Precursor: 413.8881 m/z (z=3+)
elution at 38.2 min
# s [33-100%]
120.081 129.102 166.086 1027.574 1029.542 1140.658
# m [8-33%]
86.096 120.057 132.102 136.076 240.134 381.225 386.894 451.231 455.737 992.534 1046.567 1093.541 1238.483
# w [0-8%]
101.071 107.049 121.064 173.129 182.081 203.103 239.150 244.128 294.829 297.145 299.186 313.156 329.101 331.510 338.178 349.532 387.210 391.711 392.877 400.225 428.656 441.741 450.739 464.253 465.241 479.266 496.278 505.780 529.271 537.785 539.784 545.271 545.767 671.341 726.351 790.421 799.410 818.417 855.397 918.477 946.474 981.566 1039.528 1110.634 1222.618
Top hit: KQKEERQFF [almost certain, 99%]
Modifications: none | Monoisotopic mass: 1238.6408 Da | Mass error: +1.4 ppm | Bonds covered: 5 of 8 | Species: Homo sapiens | Measured neutral mass: 1238.642 Da
Fragment assignments: imm Q (101.071), b2-18^2 (120.081), y1 (166.086), b2-18 (239.150), b2-17 (240.134), y2 (313.156), b6-17^2 (391.711), b6^2 (400.225), b7-17^2 (455.737), b7^2 (464.253), b8-17^2 (529.271), b8^2 (537.785), y5 (726.351), y6 (855.397), y8-18 (1093.541)

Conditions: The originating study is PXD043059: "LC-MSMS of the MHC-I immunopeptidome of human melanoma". Origin (species): Homo sapiens. Take into account that no protease digestion was applied to these peptides. Acquisition was done on orbitrap.